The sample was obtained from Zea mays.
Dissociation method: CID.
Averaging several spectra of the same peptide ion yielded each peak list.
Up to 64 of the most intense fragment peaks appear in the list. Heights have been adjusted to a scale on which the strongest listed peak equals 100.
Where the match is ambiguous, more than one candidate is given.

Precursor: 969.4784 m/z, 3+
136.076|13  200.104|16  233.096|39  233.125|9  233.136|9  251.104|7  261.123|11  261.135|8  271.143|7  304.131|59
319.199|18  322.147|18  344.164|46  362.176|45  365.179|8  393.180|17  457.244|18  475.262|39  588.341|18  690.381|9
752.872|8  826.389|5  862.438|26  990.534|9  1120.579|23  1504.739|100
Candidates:
1. YSAAQFPYTLLFPNTSDKGDNTGVTAK: highly likely, 90%
Chemical formula: C131H196N32O43 | Calculated monoisotopic mass: 2905.4134 Da | Bond coverage: 9 of 26
Fragment ions: 319.20 y3; 690.38 y7; 862.44 y9; 990.53 y10; 1504.74 y15; 752.87 y15 2+; 826.39 y16 2+; 251.10 b2; 322.15 b3; 393.18 b4; 233.10 b2-H2O; 304.13 b3-H2O; 365.18 a4; 200.10 internal AQ; 261.12 internal PY; 271.14 internal AAQ; 344.16 internal PYT-H2O; 362.18 internal PYT; 475.26 internal PYTL; 588.34 internal PYTLL; 136.08 imm(Y)